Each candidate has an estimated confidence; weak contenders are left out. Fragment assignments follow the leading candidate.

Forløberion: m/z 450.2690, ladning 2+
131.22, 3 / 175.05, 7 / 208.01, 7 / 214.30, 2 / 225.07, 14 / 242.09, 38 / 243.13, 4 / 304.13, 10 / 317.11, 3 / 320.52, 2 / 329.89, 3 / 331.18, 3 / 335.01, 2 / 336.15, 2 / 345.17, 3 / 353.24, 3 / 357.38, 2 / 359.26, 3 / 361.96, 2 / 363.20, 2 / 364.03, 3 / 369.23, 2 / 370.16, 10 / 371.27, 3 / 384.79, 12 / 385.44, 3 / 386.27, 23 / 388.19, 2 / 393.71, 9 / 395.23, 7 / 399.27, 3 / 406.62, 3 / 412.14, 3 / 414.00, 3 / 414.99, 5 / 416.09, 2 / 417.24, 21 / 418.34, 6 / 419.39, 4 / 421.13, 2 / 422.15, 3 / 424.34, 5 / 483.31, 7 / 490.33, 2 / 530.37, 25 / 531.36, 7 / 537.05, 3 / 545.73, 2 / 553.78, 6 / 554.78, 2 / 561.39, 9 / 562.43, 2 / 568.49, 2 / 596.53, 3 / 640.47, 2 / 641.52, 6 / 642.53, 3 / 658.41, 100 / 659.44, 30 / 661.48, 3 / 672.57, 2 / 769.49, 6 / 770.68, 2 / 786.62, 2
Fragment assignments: y1 = 175.05; b2-NH3 = 225.07; b2 = 242.09; y2 = 304.13; b3-NH3 = 353.24; b3 = 370.16; b3 M+1 = 371.27; y6-H2O 2+ = 384.79; y6 2+ = 393.71; y3-H2O = 399.27; y3 = 417.24; y3 M+1 = 418.34; b4 = 483.31; y4 = 530.37; y4 M+1 = 531.36; y5 = 658.41; y5 M+1 = 659.44
Suggested sequence: LQQILER
ID confidence: 0.99
PTMs: none | Monoisotopic mass: 898.5236 Da | Precursor error: -0.2 ppm | Matched intensity: 64% | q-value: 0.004 | Organism: Gallus gallus | Residues whose order the peaks leave open: none

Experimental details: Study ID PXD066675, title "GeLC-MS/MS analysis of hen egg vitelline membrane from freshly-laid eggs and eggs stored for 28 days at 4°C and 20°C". The sample was prepared from Gallus gallus. Experimental condition: strain: Lohmann Tradition laying hens; material: egg vitelline membrane; time: 0 days (freshly laid); treatment: none (freshly laid). Digestion enzyme: trypsin. Data acquired on LTQ Orbitrap Velos. Fragment masses are of low resolution, good to about 0.5 m/z.